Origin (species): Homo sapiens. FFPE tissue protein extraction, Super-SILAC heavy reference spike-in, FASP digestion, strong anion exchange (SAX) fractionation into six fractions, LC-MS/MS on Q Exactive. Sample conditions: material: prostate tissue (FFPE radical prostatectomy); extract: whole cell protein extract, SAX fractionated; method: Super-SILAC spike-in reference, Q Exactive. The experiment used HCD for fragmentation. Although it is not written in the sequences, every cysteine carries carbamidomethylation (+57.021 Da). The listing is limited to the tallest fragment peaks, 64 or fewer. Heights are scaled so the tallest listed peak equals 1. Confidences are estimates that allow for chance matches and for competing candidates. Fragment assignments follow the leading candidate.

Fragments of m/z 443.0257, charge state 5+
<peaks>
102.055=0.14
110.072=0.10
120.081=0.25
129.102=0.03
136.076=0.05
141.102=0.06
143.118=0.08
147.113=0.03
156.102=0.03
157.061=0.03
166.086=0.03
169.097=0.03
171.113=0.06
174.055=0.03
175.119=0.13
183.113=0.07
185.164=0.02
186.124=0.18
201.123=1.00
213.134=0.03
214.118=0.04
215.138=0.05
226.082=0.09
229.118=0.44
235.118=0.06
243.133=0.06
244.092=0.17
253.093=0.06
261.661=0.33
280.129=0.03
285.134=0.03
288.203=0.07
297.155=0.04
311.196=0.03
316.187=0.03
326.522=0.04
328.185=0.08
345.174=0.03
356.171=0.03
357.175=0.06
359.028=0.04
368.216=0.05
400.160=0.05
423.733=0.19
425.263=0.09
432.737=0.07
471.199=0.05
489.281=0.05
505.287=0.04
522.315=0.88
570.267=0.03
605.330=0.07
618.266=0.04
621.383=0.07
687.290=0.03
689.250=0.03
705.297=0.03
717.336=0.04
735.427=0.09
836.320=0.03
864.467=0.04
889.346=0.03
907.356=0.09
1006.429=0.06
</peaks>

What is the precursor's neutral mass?
The expression (m/z − 1.00728) × 5 evaluates to 2210.092 Da.

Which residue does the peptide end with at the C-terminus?
Arginine, written R.

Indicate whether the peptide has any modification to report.
None.

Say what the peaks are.
175.119 -> y1; 288.203 -> y2; 425.263 -> y3; 213.134 -> y3^2; 522.315 -> y4; 261.661 -> y4^2; 621.383 -> y5; 311.196 -> y5^2; 735.427 -> y6; 368.216 -> y6^2; 864.467 -> y7; 432.737 -> y7^2; 489.281 -> y8^2; 326.522 -> y8^3; 229.118 -> b2; 328.185 -> b3; 505.287 -> y4-NH3; 423.733 -> y7-H2O^2; 201.123 -> a2; 143.118 -> VA-CO internal; 171.113 -> VA internal; 186.124 -> NV-CO internal; 214.118 -> NV internal; 215.138 -> LE-CO internal; 226.082 -> EN-H2O internal; 235.118 -> PH internal; 243.133 -> LE internal; 244.092 -> EN internal; 253.093 -> HD internal; 285.134 -> FH internal; 356.171 -> AFH internal; 357.175 -> LEN internal; 400.160 -> FHD internal; 471.199 -> AFHD internal; 102.055 -> E immonium; 110.072 -> H immonium; 120.081 -> F immonium

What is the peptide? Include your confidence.
DLVAFHDFSSDLENVPHLR, 99%

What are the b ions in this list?
b2 and b3.